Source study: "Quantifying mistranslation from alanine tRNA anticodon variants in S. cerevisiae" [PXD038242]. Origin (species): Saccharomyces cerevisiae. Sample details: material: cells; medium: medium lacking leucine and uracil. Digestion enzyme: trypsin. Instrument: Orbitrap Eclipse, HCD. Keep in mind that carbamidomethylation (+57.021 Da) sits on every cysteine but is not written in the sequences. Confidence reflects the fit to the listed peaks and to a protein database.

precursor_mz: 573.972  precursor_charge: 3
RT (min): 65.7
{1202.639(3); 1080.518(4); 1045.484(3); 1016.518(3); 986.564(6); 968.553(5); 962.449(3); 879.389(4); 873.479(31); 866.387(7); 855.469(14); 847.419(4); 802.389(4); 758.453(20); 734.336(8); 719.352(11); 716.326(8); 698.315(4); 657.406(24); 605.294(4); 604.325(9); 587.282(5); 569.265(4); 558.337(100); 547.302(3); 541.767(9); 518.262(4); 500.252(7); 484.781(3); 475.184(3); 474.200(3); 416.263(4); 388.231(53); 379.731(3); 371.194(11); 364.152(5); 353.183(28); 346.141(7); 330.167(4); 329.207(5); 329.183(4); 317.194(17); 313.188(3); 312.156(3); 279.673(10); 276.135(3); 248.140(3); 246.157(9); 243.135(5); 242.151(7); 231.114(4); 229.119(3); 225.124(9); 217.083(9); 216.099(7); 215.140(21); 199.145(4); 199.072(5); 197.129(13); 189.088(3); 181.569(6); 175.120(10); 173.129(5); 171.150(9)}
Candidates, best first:
  ELQFSEIDTVK(ac)AAAR: 99%
Formula: C75H122N20O26
Calculated mass: 1718.8839 Da
Bonds covered: 13 of 14
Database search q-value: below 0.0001
Protein's organism: Saccharomyces cerevisiae
Assignments:
{1202.639(3) [y11]; 1080.518(4) [unassigned]; 1045.484(3) [b9-H2O]; 1016.518(3) [unassigned]; 986.564(6) [y9]; 968.553(5) [y9-H2O]; 962.449(3) [b8]; 879.389(4) [unassigned]; 873.479(31) [y8]; 866.387(7) [unassigned]; 855.469(14) [y8-H2O]; 847.419(4) [b7]; 802.389(4) [unassigned]; 758.453(20) [y7]; 734.336(8) [b6]; 719.352(11) [unassigned]; 716.326(8) [b6-H2O]; 698.315(4) [unassigned]; 657.406(24) [y6]; 605.294(4) [b5]; 604.325(9) [unassigned]; 587.282(5) [b5-H2O]; 569.265(4) [unassigned]; 558.337(100) [y5]; 547.302(3) [unassigned]; 541.767(9) [unassigned]; 518.262(4) [b4]; 500.252(7) [b4-H2O]; 484.781(3) [y9-H2O++]; 475.184(3) [unassigned]; 474.200(3) [unassigned]; 416.263(4) [unassigned]; 388.231(53) [y4]; 379.731(3) [y7++]; 371.194(11) [b3]; 364.152(5) [int FSE]; 353.183(28) [b3-H2O]; 346.141(7) [int FSE-H2O]; 330.167(4) [int SEI]; 329.207(5) [y6++]; 329.183(4) [unassigned]; 317.194(17) [y3]; 313.188(3) [int K(ac)AA]; 312.156(3) [int SEI-H2O]; 279.673(10) [y5++]; 276.135(3) [int QF]; 248.140(3) [int QF-CO]; 246.157(9) [y2]; 243.135(5) [b2]; 242.151(7) [int LQ]; 231.114(4) [unassigned]; 229.119(3) [int ID]; 225.124(9) [b2-H2O]; 217.083(9) [int SE]; 216.099(7) [unassigned]; 215.140(21) [a2]; 199.145(4) [unassigned]; 199.072(5) [int SE-H2O]; 197.129(13) [unassigned]; 189.088(3) [int SE-CO]; 181.569(6) [unassigned]; 175.120(10) [y1]; 173.129(5) [unassigned]; 171.150(9) [unassigned]}